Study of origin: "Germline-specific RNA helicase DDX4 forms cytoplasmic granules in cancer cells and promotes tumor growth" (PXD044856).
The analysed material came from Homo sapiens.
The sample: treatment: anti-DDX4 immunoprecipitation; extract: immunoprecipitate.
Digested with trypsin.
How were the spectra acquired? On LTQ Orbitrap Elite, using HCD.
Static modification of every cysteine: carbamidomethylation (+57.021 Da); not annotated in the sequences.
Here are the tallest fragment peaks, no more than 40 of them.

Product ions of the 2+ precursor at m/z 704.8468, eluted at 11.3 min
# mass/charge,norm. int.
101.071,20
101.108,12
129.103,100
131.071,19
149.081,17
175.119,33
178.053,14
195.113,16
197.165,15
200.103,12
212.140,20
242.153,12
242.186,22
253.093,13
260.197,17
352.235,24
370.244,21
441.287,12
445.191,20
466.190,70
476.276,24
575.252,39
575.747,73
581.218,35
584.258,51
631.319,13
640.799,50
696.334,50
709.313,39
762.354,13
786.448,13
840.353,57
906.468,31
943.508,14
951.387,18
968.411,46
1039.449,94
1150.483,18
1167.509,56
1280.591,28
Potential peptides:
* KLQAQMKDCMR (confidence 99%)
Elemental formula: C56H101N19O17S3
Monoisotopic mass: 1407.6785 Da
Error: +0.4 ppm
Bonds covered: 9 of 10
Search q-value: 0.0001
Organism: Homo sapiens
Observed mass: 1407.679 Da
Order taken from the database: C9-M10
Matched peaks:
* 101.071 = Imm-Q
* 101.108 = a1
* 175.119 = y1
* 200.103 = internal-QA
* 242.186 = b2
* 352.235 = b3-18
* 370.244 = b3
* 441.287 = b4
* 466.190 = y3
* 575.252 = y9-18^2+
* 575.747 = y9-17^2+
* 581.218 = y4
* 584.258 = y9^2+
* 640.799 = y10^2+
* 696.334 = p-17^2+
* 709.313 = y5
* 840.353 = y6
* 943.508 = b8
* 951.387 = y7-17
* 968.411 = y7
* 1039.449 = y8
* 1150.483 = y9-17
* 1167.509 = y9
* 1280.591 = y10